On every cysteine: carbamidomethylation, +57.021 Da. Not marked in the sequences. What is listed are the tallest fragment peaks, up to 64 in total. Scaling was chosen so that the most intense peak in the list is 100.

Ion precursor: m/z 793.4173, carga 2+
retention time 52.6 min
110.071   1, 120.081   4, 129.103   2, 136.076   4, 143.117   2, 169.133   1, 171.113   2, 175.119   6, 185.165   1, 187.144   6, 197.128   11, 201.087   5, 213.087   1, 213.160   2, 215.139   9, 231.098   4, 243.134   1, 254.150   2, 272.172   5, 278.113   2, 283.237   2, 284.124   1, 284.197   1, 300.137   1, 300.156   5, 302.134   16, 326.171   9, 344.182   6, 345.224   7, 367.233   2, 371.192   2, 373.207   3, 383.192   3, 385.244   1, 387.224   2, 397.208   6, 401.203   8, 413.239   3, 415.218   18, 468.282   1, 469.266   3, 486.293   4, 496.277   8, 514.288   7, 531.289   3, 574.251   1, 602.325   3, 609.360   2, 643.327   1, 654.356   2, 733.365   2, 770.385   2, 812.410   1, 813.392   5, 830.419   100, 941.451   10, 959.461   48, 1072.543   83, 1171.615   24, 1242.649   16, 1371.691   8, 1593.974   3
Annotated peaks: 175.119: y1, 345.224: y3, 531.289: y5, 602.325: y6, 733.365: y7, 830.419: y8, 959.461: y9, 1072.543: y10, 1171.615: y11, 1242.649: y12, 1371.691: y13, 215.139: b2, 344.182: b3, 415.218: b4, 514.288: b5, 812.410: y8-18, 813.392: y8-17, 941.451: y9-18, 197.128: b2-18, 326.171: b3-18, 397.208: b4-18, 496.277: b5-18, 609.360: b6-18, 187.144: a2, 387.224: a4, 486.293: a5, 143.117: int(AV-28), 171.113: int(AV), 185.165: int(VI-28), 201.087: int(EA), 213.087: int(TE-18), 213.160: int(VI), 231.098: int(TE), 243.134: int(IE), 284.124: int(TEA-18), 284.197: int(AVI), 300.137: int(PMA), 300.156: int(EAV), 302.134: int(TEA), 401.203: int(TEAV), 413.239: int(EAVI)
Candidate sequences:
#1 LTEAVIEPMAGEGLR (almost certain)
Mods: none
Formula: C68H116N18O23S
Monoisotopic mass: 1584.8181 Da
Backbone bonds with an ion: 11 of 14
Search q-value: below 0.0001
Order not shown by the fragments: L1-T2, G11-E12, G13-L14

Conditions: The sample originates from Schistosoma mansoni. The sample: material: esophageal fragment; time: adult, 45 days after mouse infection. Proteolytic enzyme: trypsin.